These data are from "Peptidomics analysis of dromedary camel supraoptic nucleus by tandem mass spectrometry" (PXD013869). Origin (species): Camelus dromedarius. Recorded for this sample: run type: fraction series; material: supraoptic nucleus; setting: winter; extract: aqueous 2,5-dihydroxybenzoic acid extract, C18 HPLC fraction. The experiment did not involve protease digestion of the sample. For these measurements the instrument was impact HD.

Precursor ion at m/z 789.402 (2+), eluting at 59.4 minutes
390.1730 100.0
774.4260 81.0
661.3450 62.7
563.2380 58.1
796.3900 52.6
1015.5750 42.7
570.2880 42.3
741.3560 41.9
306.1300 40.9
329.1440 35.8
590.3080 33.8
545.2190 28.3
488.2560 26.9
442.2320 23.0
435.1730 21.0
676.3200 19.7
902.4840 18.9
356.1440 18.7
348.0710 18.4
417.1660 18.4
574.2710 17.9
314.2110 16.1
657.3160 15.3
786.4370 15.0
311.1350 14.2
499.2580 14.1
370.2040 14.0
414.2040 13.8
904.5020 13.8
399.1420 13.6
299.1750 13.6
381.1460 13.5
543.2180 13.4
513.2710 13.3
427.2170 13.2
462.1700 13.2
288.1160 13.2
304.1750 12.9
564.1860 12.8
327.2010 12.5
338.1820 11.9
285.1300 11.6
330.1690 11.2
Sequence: RFQSAAIGALQEASE
Posterior probability: 98%
Not ruled out: none found
Monoisotopic mass: 1576.7845 Da
Intensity explained: 48%
Backbone bonds with an ion: 8 of 14
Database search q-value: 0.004
From protein: Histone H3 (Cadr_000019824, A0A5N4D610)
Position in protein: 84-98
Species: Camelus dromedarius
Stretches of unproven order: R1-F2, Q3-A5, G8-A9, A13-E15
Fragment annotation: y3-H2O+ (288.1160), b2+ (304.1750), y3+ (306.1300), int(QEA-H2O) (311.1350), int(QEA) (329.1440), y4-H2O+ (417.1660), y4+ (435.1730), int(ALQE) (442.2320), y5-H2O+ (545.2190), y5+ (563.2380), b5+ (590.3080), b6+ (661.3450), y6+ (676.3200), b7+ (774.4260), b9+ (902.4840), b10+ (1015.5750)